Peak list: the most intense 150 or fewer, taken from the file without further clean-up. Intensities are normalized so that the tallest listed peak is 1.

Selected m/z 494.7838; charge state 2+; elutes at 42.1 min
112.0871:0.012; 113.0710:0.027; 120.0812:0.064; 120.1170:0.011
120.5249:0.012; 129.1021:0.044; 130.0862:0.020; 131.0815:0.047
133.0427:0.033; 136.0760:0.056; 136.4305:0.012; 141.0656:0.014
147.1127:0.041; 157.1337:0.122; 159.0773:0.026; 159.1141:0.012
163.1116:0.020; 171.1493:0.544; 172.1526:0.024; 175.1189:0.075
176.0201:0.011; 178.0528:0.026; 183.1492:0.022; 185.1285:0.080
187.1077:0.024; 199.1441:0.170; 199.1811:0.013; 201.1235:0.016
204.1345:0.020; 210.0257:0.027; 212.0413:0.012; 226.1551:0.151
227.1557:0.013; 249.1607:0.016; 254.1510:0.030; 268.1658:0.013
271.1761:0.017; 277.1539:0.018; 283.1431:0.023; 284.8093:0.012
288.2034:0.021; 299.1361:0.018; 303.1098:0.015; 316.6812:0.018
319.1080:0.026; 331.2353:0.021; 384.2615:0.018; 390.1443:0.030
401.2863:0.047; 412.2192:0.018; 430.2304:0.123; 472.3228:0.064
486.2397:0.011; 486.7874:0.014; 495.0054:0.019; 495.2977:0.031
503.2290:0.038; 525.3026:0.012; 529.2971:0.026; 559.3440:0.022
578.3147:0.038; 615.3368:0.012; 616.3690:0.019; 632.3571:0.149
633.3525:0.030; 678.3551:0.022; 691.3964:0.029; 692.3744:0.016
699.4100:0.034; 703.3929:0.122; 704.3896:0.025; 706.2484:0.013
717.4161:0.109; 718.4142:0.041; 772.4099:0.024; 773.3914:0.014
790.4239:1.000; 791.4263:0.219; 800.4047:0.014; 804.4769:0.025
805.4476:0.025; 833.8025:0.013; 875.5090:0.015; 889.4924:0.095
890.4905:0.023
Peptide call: VVSAC(+57.02)ALLR (prob. 99%)
PTMs: carbamidomethylation on C5
Chemical formula: C42H77N13O12S
Precursor mass error: -0.5 ppm
Backbone bonds with an ion: 8 of 8
Neutral mass: 987.553 Da
Residues whose order the peaks leave open: none
Identified fragments:
- Imm-R-NH3, 112.0871
- internal SA-CO, 131.0815
- Imm-C(cam), 133.0427
- internal SA-H2O, 141.0656
- internal AL-CO, 157.1337
- internal SA, 159.0773
- internal VS-CO, 159.1141
- a2, 171.1493
- a2 13C, 172.1526
- y1, 175.1189
- internal AL, 185.1285
- internal VS, 187.1077
- b2, 199.1441
- b3-H2O, 268.1658
- y2-NH3, 271.1761
- y2, 288.2034
- internal AC(+57.02)A, 303.1098
- y5^2, 316.6812
- internal SAC(+57.02), 319.1080
- y3-NH3, 384.2615
- internal SAC(+57.02)A, 390.1443
- y3, 401.2863
- y4, 472.3228
- y5, 632.3571
- y6, 703.3929
- y7-H2O, 772.4099
- y7-NH3, 773.3914
- y7, 790.4239
- y7 13C, 791.4263
- y8, 889.4924
- y8 13C, 890.4905

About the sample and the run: The digest was prepared with trypsin. Recorded with HCD fragmentation (instrument: Q Exactive).